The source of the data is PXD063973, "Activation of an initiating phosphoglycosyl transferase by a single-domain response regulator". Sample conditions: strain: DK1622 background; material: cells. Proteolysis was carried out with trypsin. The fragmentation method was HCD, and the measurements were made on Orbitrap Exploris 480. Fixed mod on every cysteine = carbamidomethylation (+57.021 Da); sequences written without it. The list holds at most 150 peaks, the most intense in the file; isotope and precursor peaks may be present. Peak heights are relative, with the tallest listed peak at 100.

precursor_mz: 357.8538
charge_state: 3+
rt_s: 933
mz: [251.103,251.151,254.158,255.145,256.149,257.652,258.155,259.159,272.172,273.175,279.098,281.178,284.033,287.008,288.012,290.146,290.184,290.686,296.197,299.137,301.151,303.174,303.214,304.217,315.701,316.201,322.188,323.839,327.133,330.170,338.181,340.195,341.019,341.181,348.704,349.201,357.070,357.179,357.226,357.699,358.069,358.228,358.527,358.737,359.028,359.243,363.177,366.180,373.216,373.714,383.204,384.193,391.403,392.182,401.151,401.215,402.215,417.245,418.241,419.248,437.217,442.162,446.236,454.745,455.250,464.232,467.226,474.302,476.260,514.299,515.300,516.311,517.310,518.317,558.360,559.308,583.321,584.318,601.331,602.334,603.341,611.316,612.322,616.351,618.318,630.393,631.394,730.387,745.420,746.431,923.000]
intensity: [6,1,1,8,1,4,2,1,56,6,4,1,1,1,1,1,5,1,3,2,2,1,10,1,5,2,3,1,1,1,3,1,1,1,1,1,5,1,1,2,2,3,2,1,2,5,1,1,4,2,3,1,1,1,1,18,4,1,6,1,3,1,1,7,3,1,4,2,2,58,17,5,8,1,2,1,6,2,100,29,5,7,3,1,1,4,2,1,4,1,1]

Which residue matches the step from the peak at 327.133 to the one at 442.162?
Taking the difference yields 115.029, in agreement with aspartate (D), residue mass 115.027.

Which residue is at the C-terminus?
R (arginine).

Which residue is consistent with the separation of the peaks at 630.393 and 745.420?
Spacing 115.027 -> aspartate (D), residue mass 115.027.

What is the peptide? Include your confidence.
YYDLVDKR
Conf.: 99%

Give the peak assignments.
299.137 = a2, 303.214 = y2, 304.217 = y2 13C, 315.701 = y5++, 316.201 = y5++ 13C, 327.133 = b2, 373.216 = y6++, 373.714 = y6++ 13C, 401.215 = y3-NH3, 402.215 = y3-NH3 13C, 418.241 = y3, 419.248 = y3 13C, 442.162 = b3, 446.236 = y7-NH3++, 454.745 = y7++, 455.250 = y7++ 13C, 517.310 = y4, 518.317 = y4 13C, 630.393 = y5, 631.394 = y5 13C, 745.420 = y6

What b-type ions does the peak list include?
b2 and b3.

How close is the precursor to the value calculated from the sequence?
Theoretical m/z = 357.8538, thus error = -0.1 ppm.

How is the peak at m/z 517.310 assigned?
m/z 517.310 represents y4, namely the last 4 residues (VDKR), charge 1+.